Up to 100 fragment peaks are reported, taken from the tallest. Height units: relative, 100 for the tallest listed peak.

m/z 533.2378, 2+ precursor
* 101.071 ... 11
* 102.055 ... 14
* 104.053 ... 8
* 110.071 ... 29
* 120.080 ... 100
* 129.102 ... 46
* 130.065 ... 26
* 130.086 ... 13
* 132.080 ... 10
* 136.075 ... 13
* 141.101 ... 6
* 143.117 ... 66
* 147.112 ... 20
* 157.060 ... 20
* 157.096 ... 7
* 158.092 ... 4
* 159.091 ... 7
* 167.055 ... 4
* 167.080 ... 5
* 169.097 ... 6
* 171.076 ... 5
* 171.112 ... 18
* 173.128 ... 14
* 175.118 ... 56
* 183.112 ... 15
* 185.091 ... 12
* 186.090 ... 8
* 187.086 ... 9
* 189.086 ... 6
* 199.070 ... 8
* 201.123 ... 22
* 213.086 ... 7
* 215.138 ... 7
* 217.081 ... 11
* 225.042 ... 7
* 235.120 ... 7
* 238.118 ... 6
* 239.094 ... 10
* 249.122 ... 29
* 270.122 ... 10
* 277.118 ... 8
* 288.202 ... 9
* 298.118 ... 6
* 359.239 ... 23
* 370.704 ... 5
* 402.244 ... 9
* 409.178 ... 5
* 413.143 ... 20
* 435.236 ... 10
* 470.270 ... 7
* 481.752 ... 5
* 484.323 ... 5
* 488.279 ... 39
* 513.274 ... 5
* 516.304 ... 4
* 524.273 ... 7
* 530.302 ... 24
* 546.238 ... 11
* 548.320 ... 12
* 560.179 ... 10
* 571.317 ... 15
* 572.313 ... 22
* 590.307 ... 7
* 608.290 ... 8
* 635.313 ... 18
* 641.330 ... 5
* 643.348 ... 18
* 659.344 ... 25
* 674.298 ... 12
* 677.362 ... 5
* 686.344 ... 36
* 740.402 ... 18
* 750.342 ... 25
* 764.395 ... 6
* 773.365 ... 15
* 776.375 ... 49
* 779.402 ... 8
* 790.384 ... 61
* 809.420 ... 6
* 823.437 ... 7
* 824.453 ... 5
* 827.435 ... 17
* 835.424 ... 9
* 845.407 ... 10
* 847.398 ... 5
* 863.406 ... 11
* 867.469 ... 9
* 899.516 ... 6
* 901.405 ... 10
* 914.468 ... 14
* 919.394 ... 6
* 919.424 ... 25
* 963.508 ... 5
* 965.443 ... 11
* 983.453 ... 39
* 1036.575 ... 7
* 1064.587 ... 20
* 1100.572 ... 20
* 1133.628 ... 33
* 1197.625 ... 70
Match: EWDM(+15.99)EALR (0.99)
PTMs: oxidation on M4
Elemental formula: C45H68N12O16S
Intensity explained: 19%
Cleavages seen: 6 of 7
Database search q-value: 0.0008
From protein: Cytoskeleton-associated protein 4 (CKAP4, Q07065)
Measured neutral mass: 1064.461 Da
Residues whose order the peaks leave open: E1-W2
Assignments:
ion	m/z
a1	102.06
M immonium	104.05
y1-NH3	158.09
W immonium	159.09
y1	175.12
y2	288.20
b2-H2O	298.12
y3	359.24
b3-H2O	413.14
y4-H2O	470.27
y4	488.28
b4-H2O	560.18
y5-CH4SO	571.32
y5	635.31
y6-CH4SO	686.34
y6	750.34
y7-NH3	919.39

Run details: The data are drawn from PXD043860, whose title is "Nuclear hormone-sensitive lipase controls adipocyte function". Sample from Homo sapiens. Proteins were proteolysed with trypsin. MS used: Q Exactive. Note that fragments of known charge are reported as if singly charged.